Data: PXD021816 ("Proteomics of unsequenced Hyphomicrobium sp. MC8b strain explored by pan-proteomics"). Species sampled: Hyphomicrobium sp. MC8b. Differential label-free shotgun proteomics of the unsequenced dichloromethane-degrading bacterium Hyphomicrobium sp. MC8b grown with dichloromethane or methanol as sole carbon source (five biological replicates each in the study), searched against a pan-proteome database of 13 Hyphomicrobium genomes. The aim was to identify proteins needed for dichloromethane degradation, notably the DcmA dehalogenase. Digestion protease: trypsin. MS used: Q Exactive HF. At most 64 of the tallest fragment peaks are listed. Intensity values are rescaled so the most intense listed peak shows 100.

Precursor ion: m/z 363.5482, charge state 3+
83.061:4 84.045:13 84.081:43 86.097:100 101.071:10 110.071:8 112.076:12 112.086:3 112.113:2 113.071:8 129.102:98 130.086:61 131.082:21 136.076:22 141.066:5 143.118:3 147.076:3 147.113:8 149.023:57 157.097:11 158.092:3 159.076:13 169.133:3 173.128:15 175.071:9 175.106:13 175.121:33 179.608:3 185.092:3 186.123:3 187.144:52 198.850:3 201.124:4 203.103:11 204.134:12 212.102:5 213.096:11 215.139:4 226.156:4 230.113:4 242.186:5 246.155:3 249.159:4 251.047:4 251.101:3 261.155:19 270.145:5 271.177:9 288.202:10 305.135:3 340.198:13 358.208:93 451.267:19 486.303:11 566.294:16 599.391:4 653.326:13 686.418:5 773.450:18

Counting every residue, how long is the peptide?
A total of 11 residues.

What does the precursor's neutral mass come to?
The expression (m/z − 1.00728) × 3 evaluates to 1087.623 Da.

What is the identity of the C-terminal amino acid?
Lysine, K.

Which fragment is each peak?
147.113 -> y1; 204.134 -> y2; 261.155 -> y3; 131.082 -> y3^2; 358.208 -> y4; 179.608 -> y4^2; 486.303 -> y5; 599.391 -> y6; 686.418 -> y7; 773.450 -> y8; 203.103 -> b2; 129.102 -> y1-H2O; 130.086 -> y1-NH3; 186.123 -> y2-H2O; 340.198 -> y4-H2O; 185.092 -> b2-H2O; 175.106 -> a2; 212.102 -> internal PGG; 84.081 -> imm K-NH3; 86.097 -> imm L/I

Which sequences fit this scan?
TTISSLKPGGK (confident, 99%)

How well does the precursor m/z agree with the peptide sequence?
We calculate m/z 363.5485, so the error is -0.9 ppm.

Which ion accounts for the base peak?
Identity of m/z 86.097: imm L/I - the immonium ion of leucine or isoleucine.

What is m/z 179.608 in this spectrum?
The ion observed at m/z 179.608 is y4^2. It represents the last 4 residues (PGGK), charge 2+.

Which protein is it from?
Alpha-2-macroglobulin (SAMN04488557_0061, A0A1I7MTJ3, Hyphomicrobium facile), residues 1237 to 1247; number of other genes with the same peptide: 1.